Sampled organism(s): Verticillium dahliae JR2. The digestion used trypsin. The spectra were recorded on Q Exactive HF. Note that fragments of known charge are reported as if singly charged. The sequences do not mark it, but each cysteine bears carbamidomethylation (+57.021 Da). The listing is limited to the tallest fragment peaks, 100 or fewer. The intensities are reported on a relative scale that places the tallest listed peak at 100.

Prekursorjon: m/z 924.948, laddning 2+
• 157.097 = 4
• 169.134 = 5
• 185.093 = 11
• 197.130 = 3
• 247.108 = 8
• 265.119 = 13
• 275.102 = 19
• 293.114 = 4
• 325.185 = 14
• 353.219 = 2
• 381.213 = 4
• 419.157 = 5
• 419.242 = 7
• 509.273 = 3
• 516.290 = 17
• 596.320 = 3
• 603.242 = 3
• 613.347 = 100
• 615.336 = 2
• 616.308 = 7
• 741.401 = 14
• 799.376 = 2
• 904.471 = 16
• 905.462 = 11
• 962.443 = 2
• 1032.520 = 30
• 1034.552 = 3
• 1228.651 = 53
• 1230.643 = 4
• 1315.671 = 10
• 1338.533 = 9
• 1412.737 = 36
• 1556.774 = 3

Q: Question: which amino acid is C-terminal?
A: Arginine, i.e. R.

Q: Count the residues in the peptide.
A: 16 residues long.

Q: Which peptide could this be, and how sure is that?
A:
1. EYGSPSPVQYQPPPFR (confidence 99%)

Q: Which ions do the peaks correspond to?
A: 157.097 int SP-CO; 169.134 int PV-CO; 185.093 int SP; 197.130 int PV; 265.119 a2+; 275.102 b2-H2O+; 293.114 b2+; 325.185 int PVQ; 381.213 int PSPV; 419.157 b4-H2O+; 419.242 y3+; 509.273 int PSPVQ; 516.290 y4+; 596.320 y5-NH3+; 603.242 b6-H2O+; 613.347 y5+; 616.308 int PVQYQ; 741.401 y6+; 799.376 b8-H2O+; 904.471 y7+; 1032.520 y8+; 1228.651 y10+; 1315.671 y11+; 1412.737 y12+; 1556.774 y14+